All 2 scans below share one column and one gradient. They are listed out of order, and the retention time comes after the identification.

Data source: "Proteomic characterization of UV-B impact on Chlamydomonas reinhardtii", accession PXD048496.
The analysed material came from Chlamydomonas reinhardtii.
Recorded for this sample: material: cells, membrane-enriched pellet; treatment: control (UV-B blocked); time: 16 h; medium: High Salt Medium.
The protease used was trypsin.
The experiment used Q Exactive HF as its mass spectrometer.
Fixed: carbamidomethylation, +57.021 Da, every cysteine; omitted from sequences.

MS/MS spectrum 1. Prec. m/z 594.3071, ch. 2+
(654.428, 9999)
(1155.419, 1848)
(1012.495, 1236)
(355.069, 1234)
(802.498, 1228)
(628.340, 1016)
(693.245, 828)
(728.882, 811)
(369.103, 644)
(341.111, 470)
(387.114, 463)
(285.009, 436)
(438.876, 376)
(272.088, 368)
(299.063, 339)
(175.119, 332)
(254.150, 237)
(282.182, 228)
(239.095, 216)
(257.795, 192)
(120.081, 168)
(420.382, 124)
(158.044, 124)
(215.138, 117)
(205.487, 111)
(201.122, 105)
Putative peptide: [Formyl]-ENDFPGVILR
Estimated confidence: 0.85
Other candidates: another sequence or form (confidence 0.15)
Assigned peaks: 120.081 (immonium F) | 158.044 (b1) | 175.119 (y1) | 254.150 (internal PGV) | 272.088 (b2) | 369.103 (b3-H2O) | 387.114 (b3) | 654.428 (y6)
Recorded at 67.9 min

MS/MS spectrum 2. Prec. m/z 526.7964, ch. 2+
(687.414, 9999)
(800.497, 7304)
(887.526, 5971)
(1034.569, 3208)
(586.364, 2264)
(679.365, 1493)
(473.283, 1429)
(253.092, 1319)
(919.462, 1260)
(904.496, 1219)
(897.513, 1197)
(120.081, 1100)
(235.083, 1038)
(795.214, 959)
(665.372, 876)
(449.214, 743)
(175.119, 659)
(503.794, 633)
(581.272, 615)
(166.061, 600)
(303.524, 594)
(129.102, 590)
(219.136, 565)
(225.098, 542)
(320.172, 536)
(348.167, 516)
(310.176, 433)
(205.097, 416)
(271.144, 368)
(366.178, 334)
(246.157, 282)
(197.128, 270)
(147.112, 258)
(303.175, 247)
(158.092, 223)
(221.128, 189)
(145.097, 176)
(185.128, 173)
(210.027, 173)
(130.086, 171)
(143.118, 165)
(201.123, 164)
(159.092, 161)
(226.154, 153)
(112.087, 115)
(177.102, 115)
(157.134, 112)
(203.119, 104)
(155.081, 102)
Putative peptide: [Formyl]-HSITIGLAGR
Estimated confidence: 0.90
Other candidates: none close
Assigned peaks: 112.087 (immonium R-NH3) | 157.134 (internal LA-CO) | 158.092 (y1-NH3) | 166.061 (b1) | 175.119 (y1) | 185.128 (internal LA) | 201.123 (internal SI) | 225.098 (a2) | 235.083 (b2-H2O) | 253.092 (b2) | 303.175 (y3) | 348.167 (b3-H2O) | 366.178 (b3) | 449.214 (b4-H2O) | 473.283 (y5) | 586.364 (y6) | 687.414 (y7) | 800.497 (y8) | 887.526 (y9)
Recorded at 27.3 min